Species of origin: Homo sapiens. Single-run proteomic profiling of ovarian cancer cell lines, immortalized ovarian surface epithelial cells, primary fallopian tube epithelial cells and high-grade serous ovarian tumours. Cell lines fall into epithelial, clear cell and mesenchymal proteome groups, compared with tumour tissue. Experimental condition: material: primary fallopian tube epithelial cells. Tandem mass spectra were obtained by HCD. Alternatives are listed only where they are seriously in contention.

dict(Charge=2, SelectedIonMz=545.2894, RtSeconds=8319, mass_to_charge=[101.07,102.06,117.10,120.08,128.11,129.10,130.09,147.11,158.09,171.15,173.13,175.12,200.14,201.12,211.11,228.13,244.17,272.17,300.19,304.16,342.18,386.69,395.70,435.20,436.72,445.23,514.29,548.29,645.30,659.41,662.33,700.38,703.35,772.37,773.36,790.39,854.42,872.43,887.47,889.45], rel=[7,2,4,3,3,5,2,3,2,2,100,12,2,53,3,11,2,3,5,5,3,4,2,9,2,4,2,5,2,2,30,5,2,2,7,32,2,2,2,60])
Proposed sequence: TVVQNLMER - 99%
Molecular formula: C45H80N14O15S
Calculated mass: 1088.5648 Da
Bond coverage: 7 of 8
What each peak is: y1 at 175.12, y2 at 304.16, y3 at 435.20, y4 at 548.29, y5 at 662.33, y6 at 790.39, y6^2 at 395.70, y7 at 889.45, y7^2 at 445.23, b2 at 201.12, b3 at 300.19, y1-NH3 at 158.09, y5-NH3 at 645.30, y6-H2O at 772.37, y6-NH3 at 773.36, y6-H2O^2 at 386.69, y7-NH3 at 872.43, y7-NH3^2 at 436.72, a2 at 173.13, int VQ-CO at 200.14, int VQ at 228.13, int VQN at 342.18, immonium Q at 101.07, immonium E at 102.06